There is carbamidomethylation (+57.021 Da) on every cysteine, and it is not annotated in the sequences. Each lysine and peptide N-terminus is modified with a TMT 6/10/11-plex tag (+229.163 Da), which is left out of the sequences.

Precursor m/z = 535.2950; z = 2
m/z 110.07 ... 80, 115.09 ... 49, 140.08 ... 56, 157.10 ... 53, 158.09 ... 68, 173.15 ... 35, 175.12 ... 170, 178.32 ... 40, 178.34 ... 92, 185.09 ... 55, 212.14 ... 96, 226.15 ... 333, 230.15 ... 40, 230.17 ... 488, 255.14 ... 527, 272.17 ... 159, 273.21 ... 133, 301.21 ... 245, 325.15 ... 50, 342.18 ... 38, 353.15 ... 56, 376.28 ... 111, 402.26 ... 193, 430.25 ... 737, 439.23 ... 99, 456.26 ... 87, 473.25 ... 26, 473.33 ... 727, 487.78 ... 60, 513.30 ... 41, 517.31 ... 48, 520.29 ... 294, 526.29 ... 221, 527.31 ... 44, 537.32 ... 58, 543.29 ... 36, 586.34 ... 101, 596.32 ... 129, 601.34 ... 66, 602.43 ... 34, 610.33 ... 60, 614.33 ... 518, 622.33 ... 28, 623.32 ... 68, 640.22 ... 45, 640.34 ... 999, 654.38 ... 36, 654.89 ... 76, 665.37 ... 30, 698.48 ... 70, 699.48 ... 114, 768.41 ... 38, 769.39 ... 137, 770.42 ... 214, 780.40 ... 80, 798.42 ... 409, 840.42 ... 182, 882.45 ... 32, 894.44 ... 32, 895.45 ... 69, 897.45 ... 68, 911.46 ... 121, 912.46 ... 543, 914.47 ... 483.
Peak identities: 175.12 y1 +R, 272.17 y2 +P, 456.26 y4 +PS, 543.29 y5 +S, 640.34 y6 +P, 769.39 y7 +E, 301.21 b1 +A, 430.25 b2 +E, 527.31 b3 +P, 614.33 b4 +S, 798.42 b6 +PS, 158.09 y1-NH3, 255.14 y2-NH3, 342.18 y3-NH3, 439.23 y4-NH3, 622.33 y6-H2O, 623.32 y6-NH3, 596.32 b4-H2O, 780.40 b6-H2O, 273.21 a1, 402.26 a2, 586.34 a4, 770.42 a6, 526.29 prec-H2O 2+, 157.10 internal PS-CO, 185.09 internal PS, 230.17 tag ion
Candidate sequences:
  AEPSPSPR, probability 99%
Modified residues: only the fixed ones
Share of listed intensity explained: 58%
Bonds covered: 6 of 7
Protein: Isoform 2 of DNA (cytosine-5)-methyltransferase 1 (DNMT1, P26358-2)
Position in protein: 165-172
Precursor neutral mass: 1068.575 Da
Order taken from the database: P5-S6

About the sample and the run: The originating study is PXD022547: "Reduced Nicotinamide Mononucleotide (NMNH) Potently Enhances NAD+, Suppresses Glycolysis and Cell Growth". The sample was sourced from Homo sapiens. The sample: material: cultured cells. The digest was prepared with trypsin. Instrument: Orbitrap Fusion Lumos, HCD.